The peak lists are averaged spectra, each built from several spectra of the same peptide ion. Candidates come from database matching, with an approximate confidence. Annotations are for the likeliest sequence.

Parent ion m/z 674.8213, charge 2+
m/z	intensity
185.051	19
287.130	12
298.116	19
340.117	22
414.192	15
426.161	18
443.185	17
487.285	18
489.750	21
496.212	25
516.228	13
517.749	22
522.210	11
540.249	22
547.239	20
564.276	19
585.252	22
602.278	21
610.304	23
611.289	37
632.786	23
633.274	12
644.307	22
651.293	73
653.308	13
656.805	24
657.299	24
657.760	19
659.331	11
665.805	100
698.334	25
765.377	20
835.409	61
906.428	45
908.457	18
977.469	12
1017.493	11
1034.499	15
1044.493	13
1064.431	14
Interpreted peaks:
y5	651.293
y8	906.428
y9	977.469
y10	1034.499
y10^2	517.749
y12^2	610.304
b5	443.185
b7	585.252
b8	698.334
b9	835.409
y5-H2O	633.274
y10-NH3	1017.493
b5-NH3	426.161
b6-H2O	496.212
a3	287.130
precursor-H2O^2	665.805
SHD internal	340.117
Peptide call: EGQGAAALHSHDR
Confidence: 0.99
Competing matches: none found
Molecular formula: C54H85N21O20 | Theoretical neutral mass: 1347.6280 Da | Share of listed intensity explained: 54% | Order taken from the database: G2-Q3, S10-R13

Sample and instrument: This sample is of Zea mays origin. The experiment used CID for fragmentation.